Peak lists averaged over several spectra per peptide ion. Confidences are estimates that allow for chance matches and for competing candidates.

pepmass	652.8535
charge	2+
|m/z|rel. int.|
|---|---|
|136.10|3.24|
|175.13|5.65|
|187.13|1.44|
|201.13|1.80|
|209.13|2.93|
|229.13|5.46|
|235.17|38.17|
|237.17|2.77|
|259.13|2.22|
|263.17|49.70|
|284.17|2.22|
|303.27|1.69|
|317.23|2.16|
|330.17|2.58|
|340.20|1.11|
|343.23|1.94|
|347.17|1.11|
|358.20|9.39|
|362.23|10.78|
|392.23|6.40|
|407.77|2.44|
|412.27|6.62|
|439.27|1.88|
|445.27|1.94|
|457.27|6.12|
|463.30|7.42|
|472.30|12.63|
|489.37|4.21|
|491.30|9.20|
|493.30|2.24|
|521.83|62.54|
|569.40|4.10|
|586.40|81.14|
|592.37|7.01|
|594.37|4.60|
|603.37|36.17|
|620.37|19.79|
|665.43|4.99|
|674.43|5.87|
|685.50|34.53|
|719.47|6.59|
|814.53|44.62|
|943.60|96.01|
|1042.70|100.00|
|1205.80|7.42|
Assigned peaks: 175.13: y(1) +R | 303.27: y(2) +K | 489.37: y(3) +W | 586.40: y(4) +P | 685.50: y(5) +V | 814.53: y(6) +E | 407.77: y(6)^2 | 943.60: y(7) +E | 1042.70: y(8) +V | 521.83: y(8)^2 | 1205.80: y(9) +Y | 603.37: y(9)^2 | 263.17: b(2) +VY | 362.23: b(3) +V | 491.30: b(4) +E | 620.37: b(5) +E | 719.47: b(6) +V | 569.40: y(4)-17 | 594.37: y(9)-18^2 | 235.17: a(2) | 463.30: a(4) | 592.37: a(5) | 472.30: y(3)-17 or y(7)^2 | 136.10: Imm-Y
Potential peptides:
1) VYVEEVPWKR (confidence 0.99)
Mods: none | Chemical formula: C62H93N15O16 | Monoisotopic mass: 1303.6925 Da | Bonds covered: 9 of 9 | Order not shown by the fragments: none

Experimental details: Sample species: Rattus norvegicus. How were the ions fragmented? By CID. Fragment m/z values are accurate only to about 0.5.